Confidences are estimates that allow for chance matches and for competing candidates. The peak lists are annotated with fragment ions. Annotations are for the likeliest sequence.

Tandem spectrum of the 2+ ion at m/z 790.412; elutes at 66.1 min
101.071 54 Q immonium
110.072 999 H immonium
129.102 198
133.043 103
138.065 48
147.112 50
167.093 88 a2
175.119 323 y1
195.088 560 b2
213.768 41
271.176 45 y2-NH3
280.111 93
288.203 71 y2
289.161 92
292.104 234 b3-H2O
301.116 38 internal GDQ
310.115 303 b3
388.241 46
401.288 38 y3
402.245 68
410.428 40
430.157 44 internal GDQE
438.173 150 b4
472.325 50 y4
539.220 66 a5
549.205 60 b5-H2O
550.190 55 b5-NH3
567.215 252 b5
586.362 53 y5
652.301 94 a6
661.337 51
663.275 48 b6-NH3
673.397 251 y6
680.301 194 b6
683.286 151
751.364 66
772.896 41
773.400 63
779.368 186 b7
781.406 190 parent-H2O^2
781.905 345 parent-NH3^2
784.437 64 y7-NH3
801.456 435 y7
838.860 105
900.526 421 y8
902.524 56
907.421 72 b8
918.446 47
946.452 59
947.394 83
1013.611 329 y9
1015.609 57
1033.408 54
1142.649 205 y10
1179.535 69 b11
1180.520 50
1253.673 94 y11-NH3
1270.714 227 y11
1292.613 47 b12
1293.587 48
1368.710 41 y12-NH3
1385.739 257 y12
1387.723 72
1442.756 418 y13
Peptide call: HGDQELVQSNAILR (99%)
Mods: none | Molecular formula: C66H110N22O23 | Matched intensity: 81% | Backbone bonds with an ion: 13 of 13 | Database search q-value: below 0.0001

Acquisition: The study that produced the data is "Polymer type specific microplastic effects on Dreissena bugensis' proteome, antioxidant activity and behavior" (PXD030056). Taxon: Dreissena rostriformis bugensis. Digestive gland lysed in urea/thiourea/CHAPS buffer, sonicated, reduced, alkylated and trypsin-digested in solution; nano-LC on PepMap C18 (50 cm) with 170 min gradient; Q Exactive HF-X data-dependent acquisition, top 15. Experimental condition: material: digestive gland. The enzyme used for digestion was trypsin. The mass spectrometer was Q Exactive HF-X.